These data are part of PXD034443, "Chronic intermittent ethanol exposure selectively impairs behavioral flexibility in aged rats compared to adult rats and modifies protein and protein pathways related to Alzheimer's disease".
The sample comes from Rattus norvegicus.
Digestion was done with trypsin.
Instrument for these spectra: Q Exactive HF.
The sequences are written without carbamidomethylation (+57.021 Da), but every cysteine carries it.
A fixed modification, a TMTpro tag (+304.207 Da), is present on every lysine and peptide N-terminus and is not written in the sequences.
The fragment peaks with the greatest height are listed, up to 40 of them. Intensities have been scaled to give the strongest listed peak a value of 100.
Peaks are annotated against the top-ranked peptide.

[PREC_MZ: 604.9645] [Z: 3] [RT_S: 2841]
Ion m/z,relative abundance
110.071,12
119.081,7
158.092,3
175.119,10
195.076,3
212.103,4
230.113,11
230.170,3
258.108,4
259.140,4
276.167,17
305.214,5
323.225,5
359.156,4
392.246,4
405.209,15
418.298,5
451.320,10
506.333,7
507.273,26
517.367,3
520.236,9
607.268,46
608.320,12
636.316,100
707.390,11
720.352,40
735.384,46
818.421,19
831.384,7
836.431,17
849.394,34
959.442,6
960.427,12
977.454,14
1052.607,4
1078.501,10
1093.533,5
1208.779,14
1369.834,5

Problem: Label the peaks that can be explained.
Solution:
| m/z | ion |
|---|---|
| 158.092 | y1-NH3 |
| 175.119 | y1 |
| 212.103 | int(TQ-H2O) |
| 230.113 | int(TQ) |
| 258.108 | int(QE) |
| 259.140 | y2-NH3 |
| 276.167 | y2 |
| 305.214 | cleaved tag |
| 359.156 | int(TQE) |
| 392.246 | b1 |
| 405.209 | y3 |
| 507.273 | b2 |
| 520.236 | y4 |
| 607.268 | y5 |
| 608.320 | a3 |
| 636.316 | b3 |
| 707.390 | a4 |
| 720.352 | y6 |
| 735.384 | b4 |
| 818.421 | b5-H2O |
| 831.384 | y7-H2O |
| 836.431 | b5 |
| 849.394 | y7 |
| 959.442 | y8-H2O |
| 960.427 | y8-NH3 |
| 977.454 | y8 |
| 1078.501 | y9 |
| 1093.533 | b7 |

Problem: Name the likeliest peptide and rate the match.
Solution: SDEVTQEISDETR [confident]

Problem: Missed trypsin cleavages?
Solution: No missed cleavages.

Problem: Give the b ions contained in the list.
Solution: b1, b2, b3, b4, b5 and b7.

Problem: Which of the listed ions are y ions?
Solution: y1, y2, y3, y4, y5, y6, y7, y8 and y9.

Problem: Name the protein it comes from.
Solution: Mitogen-activated protein kinase kinase kinase kinase (Map4k5, A0A8I6AJ75), residues 804 to 816.